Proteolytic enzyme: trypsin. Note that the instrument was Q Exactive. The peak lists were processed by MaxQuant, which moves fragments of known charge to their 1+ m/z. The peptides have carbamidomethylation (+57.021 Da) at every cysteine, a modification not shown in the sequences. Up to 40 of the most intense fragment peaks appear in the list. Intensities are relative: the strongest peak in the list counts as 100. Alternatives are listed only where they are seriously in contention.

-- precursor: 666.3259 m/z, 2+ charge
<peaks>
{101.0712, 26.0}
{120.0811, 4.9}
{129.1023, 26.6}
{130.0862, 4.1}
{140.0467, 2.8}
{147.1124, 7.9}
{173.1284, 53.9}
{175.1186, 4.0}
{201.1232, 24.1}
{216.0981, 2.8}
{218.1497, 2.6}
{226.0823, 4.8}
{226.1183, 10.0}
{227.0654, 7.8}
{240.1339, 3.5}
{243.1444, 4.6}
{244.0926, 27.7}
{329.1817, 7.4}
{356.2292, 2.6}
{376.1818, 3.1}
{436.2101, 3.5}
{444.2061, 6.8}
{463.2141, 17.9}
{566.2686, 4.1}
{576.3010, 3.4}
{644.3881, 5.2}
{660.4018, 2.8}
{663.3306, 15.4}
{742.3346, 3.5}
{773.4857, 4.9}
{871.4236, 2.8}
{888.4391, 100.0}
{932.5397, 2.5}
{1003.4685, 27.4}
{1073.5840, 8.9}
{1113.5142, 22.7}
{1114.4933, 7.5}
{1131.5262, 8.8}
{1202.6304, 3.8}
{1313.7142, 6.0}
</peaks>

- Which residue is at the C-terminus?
  Lysine, symbol K.

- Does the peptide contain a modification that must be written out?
  No modification to report.

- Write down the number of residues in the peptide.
  Residue count: 12.

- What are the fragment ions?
  101.0712 imm(Q), 129.1023 y1-H2O, 130.0862 y1-NH3, 147.1124 y1, 173.1284 a2, 201.1232 b2, 216.0981 int QS, 226.1183 int PQ, 244.0926 int QD, 329.1817 b3, 376.1818 y3, 436.2101 y8-NH3 2+, 444.2061 b4, 463.2141 y4, 566.2686 y10 2+, 576.3010 y5, 663.3306 y6, 888.4391 y8, 1003.4685 y9, 1113.5142 y10-H2O, 1114.4933 y10-NH3, 1131.5262 y10

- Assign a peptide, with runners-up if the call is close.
  SLQDPQSLSNDK
Match confidence: confident

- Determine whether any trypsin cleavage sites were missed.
  Zero.